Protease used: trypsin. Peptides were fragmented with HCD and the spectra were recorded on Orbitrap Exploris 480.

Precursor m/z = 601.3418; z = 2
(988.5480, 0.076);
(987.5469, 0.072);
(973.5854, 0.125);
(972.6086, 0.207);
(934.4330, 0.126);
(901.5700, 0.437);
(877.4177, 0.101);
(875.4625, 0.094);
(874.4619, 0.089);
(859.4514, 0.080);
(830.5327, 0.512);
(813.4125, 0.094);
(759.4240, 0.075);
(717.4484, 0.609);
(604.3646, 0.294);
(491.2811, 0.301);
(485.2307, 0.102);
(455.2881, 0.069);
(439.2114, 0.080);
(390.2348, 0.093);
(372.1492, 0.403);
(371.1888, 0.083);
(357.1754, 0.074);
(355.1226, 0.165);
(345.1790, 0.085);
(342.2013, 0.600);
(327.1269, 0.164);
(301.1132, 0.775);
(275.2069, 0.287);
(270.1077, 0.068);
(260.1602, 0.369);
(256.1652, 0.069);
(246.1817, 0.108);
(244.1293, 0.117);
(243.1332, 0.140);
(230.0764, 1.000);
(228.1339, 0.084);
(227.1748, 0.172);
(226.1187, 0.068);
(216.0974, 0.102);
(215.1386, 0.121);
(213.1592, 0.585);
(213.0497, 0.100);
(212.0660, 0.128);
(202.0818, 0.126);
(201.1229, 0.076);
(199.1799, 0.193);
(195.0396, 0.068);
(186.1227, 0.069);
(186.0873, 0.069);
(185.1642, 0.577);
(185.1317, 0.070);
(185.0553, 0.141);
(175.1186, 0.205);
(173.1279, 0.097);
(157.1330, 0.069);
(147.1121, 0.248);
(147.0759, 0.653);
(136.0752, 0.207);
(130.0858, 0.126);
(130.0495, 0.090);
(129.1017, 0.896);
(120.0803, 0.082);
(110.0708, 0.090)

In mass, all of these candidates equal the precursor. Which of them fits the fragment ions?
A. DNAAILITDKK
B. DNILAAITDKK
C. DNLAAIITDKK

Selected: A, DNAAILITDKK. A count of matched b and y ions gives 13 for A, 7 for B and 9 for C.

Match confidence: 0.99
Fragment ions:
129.10 y1-H2O
130.09 y1-NH3
147.11 y1
186.09 internal NA
199.18 internal IL-CO
202.08 a2
212.07 b2-H2O
213.05 b2-NH3
215.14 internal IT
227.17 internal IL
230.08 b2
244.13 internal DK
256.17 internal AAI
275.21 y2
301.11 b3
355.12 b4-NH3
372.15 b4
390.23 y3
485.23 b5
491.28 y4
604.36 y5
717.45 y6
830.53 y7
901.57 y8
972.61 y9